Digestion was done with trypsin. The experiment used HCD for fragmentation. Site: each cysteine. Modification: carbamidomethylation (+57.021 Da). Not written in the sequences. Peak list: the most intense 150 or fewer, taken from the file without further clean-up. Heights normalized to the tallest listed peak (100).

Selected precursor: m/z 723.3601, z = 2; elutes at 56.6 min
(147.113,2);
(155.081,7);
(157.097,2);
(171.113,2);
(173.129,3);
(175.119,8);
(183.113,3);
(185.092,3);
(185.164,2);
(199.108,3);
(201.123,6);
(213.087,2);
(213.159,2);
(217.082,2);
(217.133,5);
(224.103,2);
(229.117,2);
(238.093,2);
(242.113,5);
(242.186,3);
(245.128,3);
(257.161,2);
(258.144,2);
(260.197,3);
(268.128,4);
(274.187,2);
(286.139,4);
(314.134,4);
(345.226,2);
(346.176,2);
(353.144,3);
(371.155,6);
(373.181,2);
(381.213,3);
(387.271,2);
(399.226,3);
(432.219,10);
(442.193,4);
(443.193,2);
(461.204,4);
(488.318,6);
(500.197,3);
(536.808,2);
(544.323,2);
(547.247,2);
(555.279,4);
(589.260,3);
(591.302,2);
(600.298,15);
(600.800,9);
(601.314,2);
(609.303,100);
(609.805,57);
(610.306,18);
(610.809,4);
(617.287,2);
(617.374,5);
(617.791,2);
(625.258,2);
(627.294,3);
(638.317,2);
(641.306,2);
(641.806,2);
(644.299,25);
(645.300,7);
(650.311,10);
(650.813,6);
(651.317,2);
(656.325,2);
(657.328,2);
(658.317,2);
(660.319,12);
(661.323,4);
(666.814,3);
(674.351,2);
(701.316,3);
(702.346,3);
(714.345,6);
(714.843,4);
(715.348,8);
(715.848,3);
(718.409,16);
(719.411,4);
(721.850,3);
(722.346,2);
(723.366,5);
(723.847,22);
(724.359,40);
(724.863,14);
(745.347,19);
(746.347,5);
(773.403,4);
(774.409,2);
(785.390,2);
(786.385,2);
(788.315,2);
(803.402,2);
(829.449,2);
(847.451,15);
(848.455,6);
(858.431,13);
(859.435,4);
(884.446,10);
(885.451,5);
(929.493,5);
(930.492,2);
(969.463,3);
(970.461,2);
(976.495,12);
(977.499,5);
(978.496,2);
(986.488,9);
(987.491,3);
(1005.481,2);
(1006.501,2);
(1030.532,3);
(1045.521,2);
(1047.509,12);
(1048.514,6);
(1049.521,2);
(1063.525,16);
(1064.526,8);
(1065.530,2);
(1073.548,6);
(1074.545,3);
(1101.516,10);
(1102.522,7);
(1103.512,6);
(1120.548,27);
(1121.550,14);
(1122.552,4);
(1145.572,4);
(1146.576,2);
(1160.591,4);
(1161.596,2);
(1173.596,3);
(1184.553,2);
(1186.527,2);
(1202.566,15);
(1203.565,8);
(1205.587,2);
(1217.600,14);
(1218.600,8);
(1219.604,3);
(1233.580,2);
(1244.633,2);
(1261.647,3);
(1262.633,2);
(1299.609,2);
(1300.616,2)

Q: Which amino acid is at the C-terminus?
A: R, arginine.

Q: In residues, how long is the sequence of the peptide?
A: The peptide is 13 residues long.

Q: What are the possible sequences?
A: LDPGSEETQ[Deamidated]TLVR
Probability correct: 99%

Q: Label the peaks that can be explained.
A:
- PG internal, 155.081
- y(1), 175.119
- DP-CO internal, 185.092
- LV-CO internal, 185.164
- a(2), 201.123
- DP internal, 213.087
- LV internal, 213.159
- SE internal, 217.082
- PGS-H2O internal, 224.103
- b(2), 229.117
- PGS internal, 242.113
- y(2)-NH3, 257.161
- y(2), 274.187
- PGSE internal, 371.155
- y(3), 387.271
- y(4), 488.318
- PGSEE internal, 500.197
- y(11)-H2O++, 600.298
- y(11)-H2O++ M+1, 600.800
- y(11)++, 609.303
- y(11)++ M+1, 609.805
- y(11)++ M+2, 610.306
- y(11)++ M+3, 610.809
- y(12)++, 666.814
- y(6), 718.409
- y(6) M+1, 719.411
- y(7), 847.451
- y(7) M+1, 848.455
- y(8), 976.495
- y(8) M+1, 977.499
- y(8) M+2, 978.496
- y(9)-H2O, 1045.521
- y(9), 1063.525
- y(9) M+1, 1064.526
- y(9) M+2, 1065.530
- y(10)-NH3, 1103.512
- y(10), 1120.548
- y(10) M+1, 1121.550
- y(10) M+2, 1122.552
- y(11), 1217.600
- y(11) M+1, 1218.600
- y(11) M+2, 1219.604
Another precursor seems to contribute: VTVDTGVIPASEEK, 2+, precursor 722.88. Ions: y(1) 147.113, y(6) 660.319, y(7) 773.403, y(9) 929.493, y(11) 1145.572, y(12) 1244.633